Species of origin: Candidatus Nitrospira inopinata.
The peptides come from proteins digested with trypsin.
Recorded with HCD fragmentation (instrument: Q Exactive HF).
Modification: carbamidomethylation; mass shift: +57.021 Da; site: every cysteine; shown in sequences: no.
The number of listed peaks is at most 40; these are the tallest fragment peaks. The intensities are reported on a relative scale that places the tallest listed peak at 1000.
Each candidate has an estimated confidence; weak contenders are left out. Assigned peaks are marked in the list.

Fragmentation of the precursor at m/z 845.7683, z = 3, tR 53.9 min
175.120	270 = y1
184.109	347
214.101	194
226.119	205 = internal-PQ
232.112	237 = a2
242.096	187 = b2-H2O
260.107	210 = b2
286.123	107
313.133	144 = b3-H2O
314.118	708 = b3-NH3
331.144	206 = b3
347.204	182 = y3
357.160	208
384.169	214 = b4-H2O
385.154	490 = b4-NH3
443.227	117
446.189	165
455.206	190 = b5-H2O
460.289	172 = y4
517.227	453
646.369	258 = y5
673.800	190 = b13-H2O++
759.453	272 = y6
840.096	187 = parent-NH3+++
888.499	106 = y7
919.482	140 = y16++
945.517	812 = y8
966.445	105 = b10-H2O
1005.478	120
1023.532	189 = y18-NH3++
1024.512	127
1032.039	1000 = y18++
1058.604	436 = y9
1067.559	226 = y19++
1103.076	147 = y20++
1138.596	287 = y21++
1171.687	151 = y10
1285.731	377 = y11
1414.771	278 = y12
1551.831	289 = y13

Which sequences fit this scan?
QMAAAPQSAQHENLLGELWLATR - high, 99%

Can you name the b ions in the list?
b2 and b3.